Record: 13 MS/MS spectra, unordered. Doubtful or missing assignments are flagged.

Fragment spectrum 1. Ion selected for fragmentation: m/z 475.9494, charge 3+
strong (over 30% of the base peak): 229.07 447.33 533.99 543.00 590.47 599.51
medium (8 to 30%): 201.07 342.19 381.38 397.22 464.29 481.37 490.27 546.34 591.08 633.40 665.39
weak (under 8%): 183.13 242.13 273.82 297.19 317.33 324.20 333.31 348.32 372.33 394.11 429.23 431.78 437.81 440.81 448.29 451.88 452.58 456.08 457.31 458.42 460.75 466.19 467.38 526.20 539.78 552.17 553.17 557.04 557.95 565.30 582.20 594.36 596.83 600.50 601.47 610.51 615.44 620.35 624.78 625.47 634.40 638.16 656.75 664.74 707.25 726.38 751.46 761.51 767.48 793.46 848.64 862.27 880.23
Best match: DILPILQSVVNSK, high
Modifications: none
Formula: C64H112N16O20
Intensity explained: 83%
Ion assignments: y3 +NSK 348.32, y4 +V 447.33, y5 +V 546.34, y6 +S 633.40, y6 2+ 317.33, y7 +Q 761.51, y7 2+ 381.38, y8 2+ +L 437.81, y10 2+ +PI 543.00, y11 2+ +L 599.51, b2 +DI 229.07, b3 +L 342.19, b6 +PIL 665.39, b6 2+ 333.31, b7 +Q 793.46, b7 2+ 397.22, b8 2+ +S 440.81, b9 2+ +V 490.27, b10 2+ +V 539.78, b11 2+ +N 596.83, y7-H2O 2+ 372.33, y10-H2O 2+ 533.99, y11-H2O 2+ 590.47, b8-H2O 2+ 431.78, b9-H2O 2+ 481.37, a2 201.07, y4 M+1 448.29, y6 M+1 634.40

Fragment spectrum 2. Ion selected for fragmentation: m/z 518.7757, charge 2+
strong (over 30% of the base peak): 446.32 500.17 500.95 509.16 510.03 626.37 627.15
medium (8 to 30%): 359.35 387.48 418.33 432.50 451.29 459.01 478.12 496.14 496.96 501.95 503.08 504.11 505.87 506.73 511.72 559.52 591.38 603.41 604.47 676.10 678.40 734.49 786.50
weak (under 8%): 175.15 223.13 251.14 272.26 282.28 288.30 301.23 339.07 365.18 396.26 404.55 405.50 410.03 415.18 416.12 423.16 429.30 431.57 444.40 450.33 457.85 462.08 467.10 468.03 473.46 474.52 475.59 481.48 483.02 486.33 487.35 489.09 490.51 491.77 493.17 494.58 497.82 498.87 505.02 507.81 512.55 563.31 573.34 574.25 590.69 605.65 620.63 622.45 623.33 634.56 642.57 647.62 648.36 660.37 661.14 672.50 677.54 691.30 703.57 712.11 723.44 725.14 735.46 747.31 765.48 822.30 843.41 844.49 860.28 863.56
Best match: SYNLISSPR, high
Modifications: none
Formula: C45H73N13O15
Intensity explained: 18%
Ion assignments: y1 +R 175.15, y2 +P 272.26, y3 +S 359.35, y4 +S 446.32, y5 +I 559.52, y6 +L 672.50, y7 +N 786.50, b2 +SY 251.14, b3 +N 365.18, b5 +LI 591.38, b6 +S 678.40, b7 +S 765.48, y4-NH3 429.30, b5-H2O 573.34, b6-H2O 660.37, a2 223.13

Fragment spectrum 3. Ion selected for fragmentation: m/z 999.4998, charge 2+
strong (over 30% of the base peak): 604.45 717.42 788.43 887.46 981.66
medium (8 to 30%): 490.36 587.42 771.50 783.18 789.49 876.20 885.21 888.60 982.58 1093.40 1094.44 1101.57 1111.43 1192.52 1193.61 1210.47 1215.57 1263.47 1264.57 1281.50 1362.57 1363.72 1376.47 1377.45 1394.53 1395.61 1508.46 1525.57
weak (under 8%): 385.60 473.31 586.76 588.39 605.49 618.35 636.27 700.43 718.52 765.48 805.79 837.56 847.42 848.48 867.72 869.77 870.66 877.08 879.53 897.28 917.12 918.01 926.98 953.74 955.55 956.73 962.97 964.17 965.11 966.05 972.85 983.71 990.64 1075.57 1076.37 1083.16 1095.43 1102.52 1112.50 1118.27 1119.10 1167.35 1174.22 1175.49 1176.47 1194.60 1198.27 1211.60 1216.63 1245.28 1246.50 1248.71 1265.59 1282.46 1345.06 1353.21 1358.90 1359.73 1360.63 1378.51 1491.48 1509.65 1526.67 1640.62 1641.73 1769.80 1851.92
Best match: TQQDYFNTIVALNSQQK, high
Modifications: none
Formula: C87H136N24O30
Intensity explained: 70%
Ion assignments: y4 490.36, y5 +N 604.45, y6 +L 717.42, y7 +A 788.43, y8 +V 887.46, y10 +TI 1101.57, y11 +N 1215.57, y12 +F 1362.57, y13 +Y 1525.57, y14 +D 1640.62, y15 2+ +Q 885.21, b5 636.27, b6 +F 783.18, b7 +N 897.28, b9 +TI 1111.43, b10 +V 1210.47, b11 +A 1281.50, b12 +L 1394.53, b13 +N 1508.46, b16 +SQQ 1851.92, b9-H2O 1093.40, b10-H2O 1192.52, b11-H2O 1263.47, b11-NH3 1264.57, b12-H2O 1376.47, y5 M+1 605.49, y6 M+1 718.52, y7 M+1 789.49, y8 M+1 888.60, y10 M+1 1102.52, b9 M+1 1112.50, b10-H2O M+1 1193.61, b10 M+1 1211.60, y11 M+1 1216.63, b11-NH3 M+1 1265.59, b11 M+1 1282.46, y12 M+1 1363.72, b12-H2O M+1 1377.45, b12 M+1 1395.61, b13 M+1 1509.65, y13 M+1 1526.67, y14 M+1 1641.73

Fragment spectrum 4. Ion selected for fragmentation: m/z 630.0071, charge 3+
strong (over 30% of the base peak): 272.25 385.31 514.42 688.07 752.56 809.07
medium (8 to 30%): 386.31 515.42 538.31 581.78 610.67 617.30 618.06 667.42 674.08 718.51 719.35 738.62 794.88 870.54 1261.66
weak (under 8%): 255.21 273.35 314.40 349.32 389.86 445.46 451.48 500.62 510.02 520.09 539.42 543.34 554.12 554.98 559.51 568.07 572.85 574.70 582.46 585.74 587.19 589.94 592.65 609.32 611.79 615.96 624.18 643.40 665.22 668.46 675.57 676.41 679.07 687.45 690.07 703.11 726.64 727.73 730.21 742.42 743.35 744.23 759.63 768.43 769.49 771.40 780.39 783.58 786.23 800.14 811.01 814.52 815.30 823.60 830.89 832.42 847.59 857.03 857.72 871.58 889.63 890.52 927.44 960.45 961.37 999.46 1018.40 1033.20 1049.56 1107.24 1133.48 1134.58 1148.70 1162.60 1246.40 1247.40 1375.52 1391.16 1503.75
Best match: KDIGEDIVEYVLELPR, high
Modifications: none
Formula: C85H138N20O28
Intensity explained: 60%
Ion assignments: y2 +PR 272.25, y3 +L 385.31, y4 +E 514.42, y6 +VL 726.64, y7 +Y 889.63, y8 2+ +E 510.02, y9 2+ +V 559.51, y10 2+ +I 615.96, b5 543.34, b7 +DI 771.40, b8 +V 870.54, b10 +EY 1162.60, b10 2+ 581.78, b11 +V 1261.66, b12 2+ +L 688.07, b13 +E 1503.75, b13 2+ 752.56, b14 2+ +L 809.07, y2-NH3 255.21, y3 M+1 386.31, y4 M+1 515.42, y6 M+1 727.73, y7 M+1 890.52

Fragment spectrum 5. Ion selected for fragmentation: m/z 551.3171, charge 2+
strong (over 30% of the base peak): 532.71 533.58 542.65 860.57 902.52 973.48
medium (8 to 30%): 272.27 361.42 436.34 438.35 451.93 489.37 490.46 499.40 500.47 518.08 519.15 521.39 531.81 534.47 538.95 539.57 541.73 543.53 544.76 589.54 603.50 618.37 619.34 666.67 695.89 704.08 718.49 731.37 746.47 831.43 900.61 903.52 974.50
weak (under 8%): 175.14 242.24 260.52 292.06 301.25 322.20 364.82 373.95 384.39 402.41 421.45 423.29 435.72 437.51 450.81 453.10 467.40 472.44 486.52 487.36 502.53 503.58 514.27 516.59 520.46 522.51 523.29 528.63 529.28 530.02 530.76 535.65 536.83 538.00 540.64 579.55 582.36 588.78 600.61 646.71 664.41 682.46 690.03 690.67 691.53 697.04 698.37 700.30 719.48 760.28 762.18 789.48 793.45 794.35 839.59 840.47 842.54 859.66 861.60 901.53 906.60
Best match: KAALDLEVSR, high
Modifications: none
Formula: C47H84N14O16
Intensity explained: 31%
Ion assignments: y1 +R 175.14, y3 +VS 361.42, y5 +LE 603.50, y6 +D 718.49, y7 +L 831.43, y8 +A 902.52, y8 2+ 451.93, y9 +A 973.48, b4 384.39, b5 +D 499.40, b8 +LEV 840.47, p-H2O 2+ 542.65, y6 M+1 719.48, y8 M+1 903.52, y9 M+1 974.50

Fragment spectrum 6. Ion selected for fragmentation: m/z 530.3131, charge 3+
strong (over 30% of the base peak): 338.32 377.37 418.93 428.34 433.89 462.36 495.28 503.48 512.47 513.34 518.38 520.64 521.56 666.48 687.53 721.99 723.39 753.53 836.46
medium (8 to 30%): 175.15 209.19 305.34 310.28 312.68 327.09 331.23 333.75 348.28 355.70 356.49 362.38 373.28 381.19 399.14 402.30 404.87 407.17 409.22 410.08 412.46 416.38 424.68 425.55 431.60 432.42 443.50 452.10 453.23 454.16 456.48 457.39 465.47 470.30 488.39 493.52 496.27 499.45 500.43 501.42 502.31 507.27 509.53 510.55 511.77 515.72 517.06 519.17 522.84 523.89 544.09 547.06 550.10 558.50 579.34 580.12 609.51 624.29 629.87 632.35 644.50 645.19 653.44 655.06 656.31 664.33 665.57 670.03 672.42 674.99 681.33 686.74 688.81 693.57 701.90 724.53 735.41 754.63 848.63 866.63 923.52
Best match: VKVEAPVLSYATALK, high
Modifications: none
Formula: C74H125N17O21
Intensity explained: 37%
Ion assignments: y3 +ALK 331.23, y4 +T 432.42, y5 +A 503.48, y6 +Y 666.48, y7 +S 753.53, y7 2+ 377.37, y8 +L 866.63, y8 2+ 433.89, b4 456.48, b7 +APV 723.39, b7 2+ 362.38, b8 +L 836.46, b8 2+ 418.93, b9 +S 923.52, b9 2+ 462.36, b10 2+ +Y 544.09, b13 2+ +ATA 665.57, b14 2+ +L 721.99, b7 M+1 724.53, y7 M+1 754.63

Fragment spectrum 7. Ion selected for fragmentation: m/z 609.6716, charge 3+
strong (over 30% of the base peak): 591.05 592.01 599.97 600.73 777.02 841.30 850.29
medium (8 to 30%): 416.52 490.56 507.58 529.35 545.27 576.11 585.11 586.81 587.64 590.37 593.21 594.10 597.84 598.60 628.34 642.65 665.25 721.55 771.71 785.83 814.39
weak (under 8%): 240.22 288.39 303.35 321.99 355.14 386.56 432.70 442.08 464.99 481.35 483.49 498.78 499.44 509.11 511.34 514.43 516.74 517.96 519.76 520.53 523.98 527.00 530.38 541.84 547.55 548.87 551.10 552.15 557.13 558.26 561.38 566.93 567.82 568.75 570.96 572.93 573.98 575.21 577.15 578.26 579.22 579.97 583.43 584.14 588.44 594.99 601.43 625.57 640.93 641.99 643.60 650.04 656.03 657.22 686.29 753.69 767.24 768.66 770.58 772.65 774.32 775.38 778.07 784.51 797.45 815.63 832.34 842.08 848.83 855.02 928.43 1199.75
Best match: not identified

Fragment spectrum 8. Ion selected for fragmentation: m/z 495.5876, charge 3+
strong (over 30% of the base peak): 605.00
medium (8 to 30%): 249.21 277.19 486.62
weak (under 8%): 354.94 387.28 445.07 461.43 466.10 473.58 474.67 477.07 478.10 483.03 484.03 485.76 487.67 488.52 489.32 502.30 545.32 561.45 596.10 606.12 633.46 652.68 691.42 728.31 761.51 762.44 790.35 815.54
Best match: YISGGANNPVEVHK, medium
Ion assignments: y11 2+ 561.45, y12 2+ +S 605.00, b2 +YI 277.19, y6-NH3 691.42, a2 249.21

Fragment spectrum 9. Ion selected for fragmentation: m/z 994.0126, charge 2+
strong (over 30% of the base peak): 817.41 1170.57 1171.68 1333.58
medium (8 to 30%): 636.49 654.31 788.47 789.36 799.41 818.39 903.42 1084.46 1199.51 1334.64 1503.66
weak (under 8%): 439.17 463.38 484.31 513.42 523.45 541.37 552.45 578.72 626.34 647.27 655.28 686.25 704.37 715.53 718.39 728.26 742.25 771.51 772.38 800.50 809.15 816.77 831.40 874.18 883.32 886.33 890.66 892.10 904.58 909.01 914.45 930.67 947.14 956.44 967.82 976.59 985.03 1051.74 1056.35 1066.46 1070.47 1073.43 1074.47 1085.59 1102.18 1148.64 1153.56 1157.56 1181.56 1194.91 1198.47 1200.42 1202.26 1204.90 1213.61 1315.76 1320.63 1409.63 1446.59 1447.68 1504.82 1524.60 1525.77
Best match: no confident match

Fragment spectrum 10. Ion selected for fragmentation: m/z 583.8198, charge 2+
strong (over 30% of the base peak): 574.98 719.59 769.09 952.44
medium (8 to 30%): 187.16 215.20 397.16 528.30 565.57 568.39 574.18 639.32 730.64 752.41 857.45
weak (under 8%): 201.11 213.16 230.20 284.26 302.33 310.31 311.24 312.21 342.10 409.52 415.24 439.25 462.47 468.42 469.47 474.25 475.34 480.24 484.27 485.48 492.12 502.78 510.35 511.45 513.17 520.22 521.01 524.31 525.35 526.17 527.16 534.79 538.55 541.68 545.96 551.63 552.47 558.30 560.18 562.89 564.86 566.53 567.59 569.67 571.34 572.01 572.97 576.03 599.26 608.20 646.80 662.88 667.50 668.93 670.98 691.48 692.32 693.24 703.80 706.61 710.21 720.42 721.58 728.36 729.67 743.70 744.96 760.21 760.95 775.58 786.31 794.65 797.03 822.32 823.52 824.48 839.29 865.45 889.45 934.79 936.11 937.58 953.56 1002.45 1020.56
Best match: unassigned

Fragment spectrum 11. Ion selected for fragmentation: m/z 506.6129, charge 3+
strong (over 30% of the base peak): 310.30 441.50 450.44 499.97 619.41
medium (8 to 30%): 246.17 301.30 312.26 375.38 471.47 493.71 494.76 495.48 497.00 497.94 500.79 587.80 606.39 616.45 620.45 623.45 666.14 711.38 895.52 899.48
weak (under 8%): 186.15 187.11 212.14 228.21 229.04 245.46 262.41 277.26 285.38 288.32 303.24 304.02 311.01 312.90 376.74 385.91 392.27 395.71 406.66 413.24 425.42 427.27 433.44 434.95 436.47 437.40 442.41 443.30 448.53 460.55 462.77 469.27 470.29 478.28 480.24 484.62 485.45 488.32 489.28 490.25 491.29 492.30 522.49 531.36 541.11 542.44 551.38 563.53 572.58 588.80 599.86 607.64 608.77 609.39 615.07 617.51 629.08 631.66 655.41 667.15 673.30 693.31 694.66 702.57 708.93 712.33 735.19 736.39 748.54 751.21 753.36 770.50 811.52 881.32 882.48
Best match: unassigned

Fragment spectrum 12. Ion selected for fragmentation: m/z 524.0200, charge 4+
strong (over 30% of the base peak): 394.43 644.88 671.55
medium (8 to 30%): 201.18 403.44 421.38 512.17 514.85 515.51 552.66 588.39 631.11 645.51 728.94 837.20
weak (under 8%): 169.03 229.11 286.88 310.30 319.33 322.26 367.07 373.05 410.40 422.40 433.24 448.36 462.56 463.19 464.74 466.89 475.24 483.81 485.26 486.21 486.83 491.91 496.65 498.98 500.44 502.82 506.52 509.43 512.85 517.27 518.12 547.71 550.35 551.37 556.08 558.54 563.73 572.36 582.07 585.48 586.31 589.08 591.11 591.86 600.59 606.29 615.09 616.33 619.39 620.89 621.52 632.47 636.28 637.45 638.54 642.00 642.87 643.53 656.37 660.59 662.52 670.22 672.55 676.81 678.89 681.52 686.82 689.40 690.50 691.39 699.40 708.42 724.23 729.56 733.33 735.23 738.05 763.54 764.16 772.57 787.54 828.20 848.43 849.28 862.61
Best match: not identified

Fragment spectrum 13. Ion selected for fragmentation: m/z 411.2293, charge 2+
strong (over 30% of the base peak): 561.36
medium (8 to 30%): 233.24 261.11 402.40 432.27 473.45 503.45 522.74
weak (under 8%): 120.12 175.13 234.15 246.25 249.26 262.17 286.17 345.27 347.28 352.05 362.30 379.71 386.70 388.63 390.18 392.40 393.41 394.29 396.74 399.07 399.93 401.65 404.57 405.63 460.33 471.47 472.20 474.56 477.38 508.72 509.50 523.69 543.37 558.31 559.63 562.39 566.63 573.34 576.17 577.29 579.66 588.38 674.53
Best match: FLESVAR, fairly high
Modifications: none
Formula: C37H60N10O11
Intensity explained: 72%
Ion assignments: y2 +AR 246.25, y3 +V 345.27, y4 +S 432.27, y5 +E 561.36, y6 +L 674.53, b2 +FL 261.11, b3 +E 390.18, b4 +S 477.38, b5 +V 576.17, y5-H2O 543.37, b5-H2O 558.31, a2 233.24, p-H2O 2+ 402.40, y5 M+1 562.39, b5 M+1 577.29

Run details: Organisms in this study: Bathymodiolus thermophilus and Bathymodiolus azoricus. The proteins underwent trypsin digestion. The fragment scans are low resolution (about ±0.5 m/z).